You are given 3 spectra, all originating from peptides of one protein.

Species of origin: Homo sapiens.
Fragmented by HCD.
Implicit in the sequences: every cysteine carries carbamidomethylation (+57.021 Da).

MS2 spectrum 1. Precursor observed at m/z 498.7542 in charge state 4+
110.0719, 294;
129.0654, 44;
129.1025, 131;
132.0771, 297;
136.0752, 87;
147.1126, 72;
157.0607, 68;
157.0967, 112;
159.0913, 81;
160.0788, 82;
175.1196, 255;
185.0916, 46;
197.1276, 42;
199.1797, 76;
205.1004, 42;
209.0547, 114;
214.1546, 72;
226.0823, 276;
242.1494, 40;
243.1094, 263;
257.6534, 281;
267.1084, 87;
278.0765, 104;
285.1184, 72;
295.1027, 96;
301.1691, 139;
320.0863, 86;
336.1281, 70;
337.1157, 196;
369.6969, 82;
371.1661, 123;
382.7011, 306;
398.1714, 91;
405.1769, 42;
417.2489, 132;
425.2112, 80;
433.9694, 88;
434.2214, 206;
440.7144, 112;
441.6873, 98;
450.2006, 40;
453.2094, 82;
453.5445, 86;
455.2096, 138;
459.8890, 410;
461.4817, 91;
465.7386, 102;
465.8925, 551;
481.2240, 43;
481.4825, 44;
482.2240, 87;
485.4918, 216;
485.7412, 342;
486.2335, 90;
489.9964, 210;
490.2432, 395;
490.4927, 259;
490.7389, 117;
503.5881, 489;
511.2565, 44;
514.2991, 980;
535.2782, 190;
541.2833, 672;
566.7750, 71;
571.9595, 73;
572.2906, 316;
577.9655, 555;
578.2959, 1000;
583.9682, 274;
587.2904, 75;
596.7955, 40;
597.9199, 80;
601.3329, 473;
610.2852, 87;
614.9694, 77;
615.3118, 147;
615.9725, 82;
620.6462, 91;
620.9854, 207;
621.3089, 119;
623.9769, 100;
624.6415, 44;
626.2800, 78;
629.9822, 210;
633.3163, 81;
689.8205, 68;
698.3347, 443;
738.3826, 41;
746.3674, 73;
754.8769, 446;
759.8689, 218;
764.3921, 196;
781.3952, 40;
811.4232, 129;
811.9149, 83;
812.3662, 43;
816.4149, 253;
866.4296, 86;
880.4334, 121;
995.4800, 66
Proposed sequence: NQQLLGERGEEHSPLER (confidence 99%)
Interpreted peaks: y4 at 514.30; y14^3 at 541.28; y12^3 at 465.89; y13^3 at 503.59; y5 at 601.33; y13^2 at 754.88; y12^2 at 698.33; imm H at 110.07; y4^2 at 257.65; b2-17 at 226.08; y15^3 at 583.97; b2 at 243.11; y1 at 175.12; y7^2 at 434.22; y5^2 at 301.17; y3 at 417.25; y14^2 at 811.42; b3 at 371.17; int. SP-28 at 157.10; int. EH at 267.11; y6^2 at 369.70; y7-18^2 at 425.21; y13-17^2 at 746.37; int. QL-28 at 214.15; y12-17^2 at 689.82; int. SP at 185.09; int. QL at 242.15; y10-17^2 at 596.80

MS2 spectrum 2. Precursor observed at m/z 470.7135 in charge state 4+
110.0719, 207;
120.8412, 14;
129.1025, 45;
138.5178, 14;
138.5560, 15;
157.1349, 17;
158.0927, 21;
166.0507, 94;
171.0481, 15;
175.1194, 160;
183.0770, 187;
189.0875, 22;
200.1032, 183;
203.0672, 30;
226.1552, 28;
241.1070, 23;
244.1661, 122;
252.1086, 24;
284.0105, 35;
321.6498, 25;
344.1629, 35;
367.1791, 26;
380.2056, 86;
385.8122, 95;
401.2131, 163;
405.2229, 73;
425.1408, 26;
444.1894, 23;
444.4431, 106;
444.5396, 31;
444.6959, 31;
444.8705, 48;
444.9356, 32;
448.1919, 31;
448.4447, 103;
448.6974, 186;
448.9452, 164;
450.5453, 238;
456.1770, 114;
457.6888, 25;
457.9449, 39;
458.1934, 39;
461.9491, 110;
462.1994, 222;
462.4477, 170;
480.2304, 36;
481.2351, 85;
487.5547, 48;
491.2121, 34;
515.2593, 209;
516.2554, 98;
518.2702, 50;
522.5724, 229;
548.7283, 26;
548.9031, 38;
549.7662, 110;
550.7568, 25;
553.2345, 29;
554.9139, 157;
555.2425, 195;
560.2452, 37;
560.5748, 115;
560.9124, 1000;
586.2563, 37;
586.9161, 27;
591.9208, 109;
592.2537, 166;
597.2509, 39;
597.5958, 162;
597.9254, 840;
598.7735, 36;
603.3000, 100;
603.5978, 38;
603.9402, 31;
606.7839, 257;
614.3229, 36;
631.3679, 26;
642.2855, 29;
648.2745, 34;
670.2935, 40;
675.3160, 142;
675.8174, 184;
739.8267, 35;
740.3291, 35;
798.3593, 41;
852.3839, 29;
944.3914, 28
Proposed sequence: AQDSEHNHSDRNWQR (confidence 90%)
Interpreted peaks: y13^3 at 560.91; y9^2 at 606.78; y10^3 at 450.55; y12^3 at 522.57; imm H at 110.07; b2-17 at 183.08; y10^2 iso1 at 675.82; b2 at 200.10; y1 at 175.12; y10^2 at 675.32; y8^2 at 549.77; y4 at 603.30; y5^2 at 380.21; y7^2 at 481.24; y14^3 at 603.60; y11^2 iso1 at 740.33; y11^2 at 739.83; y1-17 at 158.09

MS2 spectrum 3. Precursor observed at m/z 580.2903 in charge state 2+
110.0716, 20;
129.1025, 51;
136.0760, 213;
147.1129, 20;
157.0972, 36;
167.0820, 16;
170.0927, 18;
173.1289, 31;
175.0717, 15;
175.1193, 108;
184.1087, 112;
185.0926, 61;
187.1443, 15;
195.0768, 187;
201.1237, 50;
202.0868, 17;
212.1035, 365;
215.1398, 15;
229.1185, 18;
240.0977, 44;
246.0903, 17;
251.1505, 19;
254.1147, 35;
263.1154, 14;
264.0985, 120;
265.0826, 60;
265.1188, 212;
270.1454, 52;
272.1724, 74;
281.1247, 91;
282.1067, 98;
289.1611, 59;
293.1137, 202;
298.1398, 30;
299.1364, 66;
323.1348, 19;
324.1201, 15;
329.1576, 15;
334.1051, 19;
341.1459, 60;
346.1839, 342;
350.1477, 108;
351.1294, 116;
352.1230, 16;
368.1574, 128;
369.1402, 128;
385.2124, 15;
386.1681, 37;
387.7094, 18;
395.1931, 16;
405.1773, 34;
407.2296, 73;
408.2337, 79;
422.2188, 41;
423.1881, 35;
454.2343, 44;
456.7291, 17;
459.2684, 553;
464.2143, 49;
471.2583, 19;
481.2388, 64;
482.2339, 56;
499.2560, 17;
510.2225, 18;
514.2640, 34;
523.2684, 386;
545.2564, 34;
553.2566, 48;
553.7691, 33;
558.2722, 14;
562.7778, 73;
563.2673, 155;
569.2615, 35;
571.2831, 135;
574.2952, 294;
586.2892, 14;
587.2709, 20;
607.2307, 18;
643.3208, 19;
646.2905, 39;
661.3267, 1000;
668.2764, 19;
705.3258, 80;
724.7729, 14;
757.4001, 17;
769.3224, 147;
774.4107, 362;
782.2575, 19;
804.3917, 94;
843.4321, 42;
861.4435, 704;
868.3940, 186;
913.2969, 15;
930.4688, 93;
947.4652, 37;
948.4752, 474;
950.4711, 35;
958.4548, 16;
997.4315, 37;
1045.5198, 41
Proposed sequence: NPSSLSDIGNR (confidence 99%)
Interpreted peaks: y6 at 661.33; y8 at 861.44; y4 at 459.27; y9 at 948.48; y10^2 at 523.27; b2 at 212.10; y7 at 774.41; y3 at 346.18; y5 at 574.30; b2-17 at 195.08; parent-18^2 at 571.28; b4-18 at 368.16; b4-17 at 369.14; a2 at 184.11; y1 at 175.12; b3-17 at 282.11; y9-18 at 930.47; b3-18 at 281.12; b3 at 299.14; b5-18 at 481.24; int. PS at 185.09; y2 at 289.16; int. SL at 201.12; y8-18 at 843.43; y8-18^2 at 422.22; y10 at 1045.52; b4 at 386.17; int. PS-28 at 157.10; b6-17 at 569.26; y10-18^2 at 514.26; int. SL-28 at 173.13; int. PSSLSD at 587.27; a5 at 471.26; y6-18 at 643.32; int. DI at 229.12; y7^2 at 387.71; b5 at 499.26; int. PS-18 at 167.08; int. SS at 175.07; y3-17 at 329.16; b6 at 586.29

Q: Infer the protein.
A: Voltage-dependent L-type calcium channel subunit beta-3 (CACNB3, P54284).

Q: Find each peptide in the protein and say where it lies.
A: NPSSLSDIGNR (140-150), NQQLLGERGEEHSPLER (381-397), AQDSEHNHSDRNWQR (461-475).

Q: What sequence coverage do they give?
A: 43/484 residues (9%).